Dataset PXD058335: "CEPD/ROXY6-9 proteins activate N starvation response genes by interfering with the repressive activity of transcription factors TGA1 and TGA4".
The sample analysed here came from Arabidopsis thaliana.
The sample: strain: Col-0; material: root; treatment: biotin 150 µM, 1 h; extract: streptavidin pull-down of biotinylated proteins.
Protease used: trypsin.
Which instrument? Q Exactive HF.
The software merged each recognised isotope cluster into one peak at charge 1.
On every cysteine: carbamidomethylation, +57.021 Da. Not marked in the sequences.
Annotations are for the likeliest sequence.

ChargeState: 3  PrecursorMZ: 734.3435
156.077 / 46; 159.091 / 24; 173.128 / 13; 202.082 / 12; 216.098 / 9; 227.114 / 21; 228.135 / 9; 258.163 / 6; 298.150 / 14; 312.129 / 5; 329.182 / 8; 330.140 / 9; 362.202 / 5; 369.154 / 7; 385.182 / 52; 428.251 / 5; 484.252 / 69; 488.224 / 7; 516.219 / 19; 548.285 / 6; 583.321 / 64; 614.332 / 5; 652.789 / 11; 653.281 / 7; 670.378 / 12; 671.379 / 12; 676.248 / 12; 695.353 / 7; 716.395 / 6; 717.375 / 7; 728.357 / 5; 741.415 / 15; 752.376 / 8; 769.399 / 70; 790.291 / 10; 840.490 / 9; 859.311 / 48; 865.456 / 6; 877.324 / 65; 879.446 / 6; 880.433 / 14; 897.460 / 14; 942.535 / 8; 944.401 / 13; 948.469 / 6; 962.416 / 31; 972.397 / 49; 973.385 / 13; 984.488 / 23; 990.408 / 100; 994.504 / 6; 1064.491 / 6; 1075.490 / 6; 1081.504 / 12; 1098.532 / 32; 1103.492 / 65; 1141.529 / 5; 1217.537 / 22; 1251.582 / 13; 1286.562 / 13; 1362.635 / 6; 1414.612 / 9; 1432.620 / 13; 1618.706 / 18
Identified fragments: no assignments
Leading candidate: unassigned
Measured neutral mass: 2200.009 Da